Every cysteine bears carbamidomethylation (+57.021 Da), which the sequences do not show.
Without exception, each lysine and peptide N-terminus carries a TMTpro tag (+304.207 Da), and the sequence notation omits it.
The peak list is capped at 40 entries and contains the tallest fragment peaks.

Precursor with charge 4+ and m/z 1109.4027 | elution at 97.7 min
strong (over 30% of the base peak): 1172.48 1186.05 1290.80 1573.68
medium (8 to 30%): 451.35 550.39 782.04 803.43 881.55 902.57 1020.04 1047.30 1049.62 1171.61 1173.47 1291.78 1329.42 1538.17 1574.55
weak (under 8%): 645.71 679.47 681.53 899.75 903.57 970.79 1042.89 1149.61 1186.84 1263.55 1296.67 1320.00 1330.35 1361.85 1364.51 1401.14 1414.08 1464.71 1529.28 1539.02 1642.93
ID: IGGIGTVPVGRVETGVLKPGMVVTFAPVNVTTEVK (90%)
Modified residues: only the fixed ones; Calculated mass: 4433.5905 Da; Share of listed intensity explained: 29%; Neutral mass: 4433.582 Da; Residues whose order the peaks leave open: I1-T6, P8-V16, P19-F25, P27-V30
Identified fragments: 451.35 -> y1 | 550.39 -> y2 | 679.47 -> y3 | 681.53 -> y10^2 | 803.43 -> b6 | 881.55 -> y5 | 902.57 -> b7 | 903.57 -> b7 iso1 | 1047.30 -> y17^2 | 1171.61 -> b18^2 | 1263.55 -> y18^2 | 1290.80 -> y9 | 1291.78 -> y9 iso1 | 1320.00 -> y19^2 | 1361.85 -> y10

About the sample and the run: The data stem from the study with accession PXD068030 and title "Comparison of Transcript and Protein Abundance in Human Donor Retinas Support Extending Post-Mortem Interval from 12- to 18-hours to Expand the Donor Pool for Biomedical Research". Sample: Homo sapiens. The sample: material: retina (macular punch inferior to fovea); mixed in multiplex: post-mortem interval 12 h and 18 h, 7 donors; fraction: high pH fraction 40% acetonitrile. The digesting enzyme was trypsin. MS instrument: Orbitrap Eclipse | fragmentation: CID. Fragment tolerance: 0.5 m/z.